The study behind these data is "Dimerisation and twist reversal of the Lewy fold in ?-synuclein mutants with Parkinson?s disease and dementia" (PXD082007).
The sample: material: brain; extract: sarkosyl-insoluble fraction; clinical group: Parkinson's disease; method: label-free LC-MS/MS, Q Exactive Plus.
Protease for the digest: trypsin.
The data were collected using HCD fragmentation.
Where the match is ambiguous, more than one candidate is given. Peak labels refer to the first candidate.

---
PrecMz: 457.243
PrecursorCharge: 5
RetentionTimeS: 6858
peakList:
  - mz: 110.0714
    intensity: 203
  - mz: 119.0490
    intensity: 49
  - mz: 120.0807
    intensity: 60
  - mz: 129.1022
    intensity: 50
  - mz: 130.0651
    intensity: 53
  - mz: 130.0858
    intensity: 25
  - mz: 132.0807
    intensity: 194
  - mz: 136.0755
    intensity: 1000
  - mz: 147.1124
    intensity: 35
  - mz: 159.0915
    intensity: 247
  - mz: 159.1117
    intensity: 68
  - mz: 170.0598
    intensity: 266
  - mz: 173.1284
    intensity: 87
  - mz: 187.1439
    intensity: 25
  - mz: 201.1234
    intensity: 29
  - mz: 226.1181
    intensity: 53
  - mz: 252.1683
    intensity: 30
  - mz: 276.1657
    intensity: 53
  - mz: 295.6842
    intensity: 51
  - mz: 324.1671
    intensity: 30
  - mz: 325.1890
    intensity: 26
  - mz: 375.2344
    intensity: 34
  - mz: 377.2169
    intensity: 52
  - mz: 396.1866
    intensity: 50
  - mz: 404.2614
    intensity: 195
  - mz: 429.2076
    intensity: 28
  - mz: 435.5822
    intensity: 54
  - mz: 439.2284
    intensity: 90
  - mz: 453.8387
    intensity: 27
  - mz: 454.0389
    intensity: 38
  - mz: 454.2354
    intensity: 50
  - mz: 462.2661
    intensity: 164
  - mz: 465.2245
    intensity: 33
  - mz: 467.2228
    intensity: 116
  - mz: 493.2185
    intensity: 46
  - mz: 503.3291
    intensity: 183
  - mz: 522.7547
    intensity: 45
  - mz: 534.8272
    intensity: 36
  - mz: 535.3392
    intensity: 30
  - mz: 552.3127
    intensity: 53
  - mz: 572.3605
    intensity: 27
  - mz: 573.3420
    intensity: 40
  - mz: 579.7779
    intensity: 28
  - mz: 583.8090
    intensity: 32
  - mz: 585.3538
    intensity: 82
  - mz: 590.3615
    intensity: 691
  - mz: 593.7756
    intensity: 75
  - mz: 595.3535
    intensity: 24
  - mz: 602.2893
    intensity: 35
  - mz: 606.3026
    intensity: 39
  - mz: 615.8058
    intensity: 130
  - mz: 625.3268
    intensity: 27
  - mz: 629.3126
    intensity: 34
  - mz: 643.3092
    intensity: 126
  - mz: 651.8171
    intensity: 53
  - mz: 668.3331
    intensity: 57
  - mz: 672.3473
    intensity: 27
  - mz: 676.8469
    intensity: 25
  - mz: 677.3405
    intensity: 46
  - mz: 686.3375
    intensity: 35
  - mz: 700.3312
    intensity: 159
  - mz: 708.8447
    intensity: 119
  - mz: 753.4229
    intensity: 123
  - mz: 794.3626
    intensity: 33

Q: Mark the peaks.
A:
imm H 110.0714
y1-H2O 129.1022
y1-NH3 130.0858
imm Y 136.0755
y1 147.1124
imm W 159.0915
VT-CO internal 173.1284
VT internal 201.1234
PQ internal 226.1181
y4(2+) 252.1683
y5(2+) 295.6842
SVH internal 324.1671
PQV internal 325.1890
y6(2+) 377.2169
y3 404.2614
y11(3+) 435.5822
PQVN internal 439.2284
precursor-NH3(5+) 453.8387
precursor-NH3(5+) isotope 454.0389
precursor-NH3(5+) 2nd isotope 454.2354
y4 503.3291
PQVNI internal 552.3127
y5 590.3615
b10-NH3(2+) 593.7756
b10(2+) 602.2893
b11-NH3(2+) 643.3092
b11(2+) 651.8171
b12-NH3(2+) 700.3312
b12(2+) 708.8447
y6 753.4229

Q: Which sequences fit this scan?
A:
* WSVHIAM[Oxidation]HPQVNIYSVTRK (0.99)

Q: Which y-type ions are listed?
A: y1, y3, y4, y5, y6 and y11.